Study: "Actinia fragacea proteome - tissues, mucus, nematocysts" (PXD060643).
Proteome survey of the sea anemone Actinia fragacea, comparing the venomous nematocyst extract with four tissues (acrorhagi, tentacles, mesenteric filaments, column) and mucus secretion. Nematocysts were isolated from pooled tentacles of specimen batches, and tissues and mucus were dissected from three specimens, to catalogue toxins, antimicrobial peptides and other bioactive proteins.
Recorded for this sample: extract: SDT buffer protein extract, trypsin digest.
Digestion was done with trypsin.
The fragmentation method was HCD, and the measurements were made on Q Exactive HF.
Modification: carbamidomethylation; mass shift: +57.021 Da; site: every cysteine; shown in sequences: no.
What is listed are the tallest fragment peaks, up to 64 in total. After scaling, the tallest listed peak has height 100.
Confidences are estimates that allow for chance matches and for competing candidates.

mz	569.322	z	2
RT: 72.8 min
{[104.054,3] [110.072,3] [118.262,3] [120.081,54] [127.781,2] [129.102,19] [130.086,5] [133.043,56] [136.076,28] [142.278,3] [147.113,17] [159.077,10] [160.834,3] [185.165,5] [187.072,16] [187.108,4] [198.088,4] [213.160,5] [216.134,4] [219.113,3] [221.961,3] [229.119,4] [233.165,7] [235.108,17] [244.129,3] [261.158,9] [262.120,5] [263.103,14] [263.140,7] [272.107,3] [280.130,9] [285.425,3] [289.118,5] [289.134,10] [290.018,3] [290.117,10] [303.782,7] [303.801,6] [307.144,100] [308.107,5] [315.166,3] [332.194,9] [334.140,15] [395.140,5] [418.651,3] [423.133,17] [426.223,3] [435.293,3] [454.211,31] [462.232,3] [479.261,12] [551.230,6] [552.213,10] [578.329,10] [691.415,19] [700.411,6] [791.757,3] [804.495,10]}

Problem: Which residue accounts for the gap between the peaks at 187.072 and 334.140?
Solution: The gap comes to 147.068. The residue that fits is phenylalanine (F), residue mass 147.068.

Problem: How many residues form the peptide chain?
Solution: It has 10 residues.

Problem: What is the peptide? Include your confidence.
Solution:
#1 DAFLLVFANK (99%)

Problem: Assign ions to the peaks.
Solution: 120.081 [imm. F] | 129.102 [y1-H2O] | 130.086 [y1-NH3] | 147.113 [y1] | 159.077 [a2] | 187.072 [b2] | 244.129 [y2-NH3] | 261.158 [y2] | 315.166 [y3-NH3] | 332.194 [y3] | 334.140 [b3] | 462.232 [y4-NH3] | 479.261 [y4] | 578.329 [y5] | 691.415 [y6] | 804.495 [y7]

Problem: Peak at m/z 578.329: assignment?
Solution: The peak at m/z 578.329 comes from y5, that is, the last 5 residues (VFANK), charge 1+.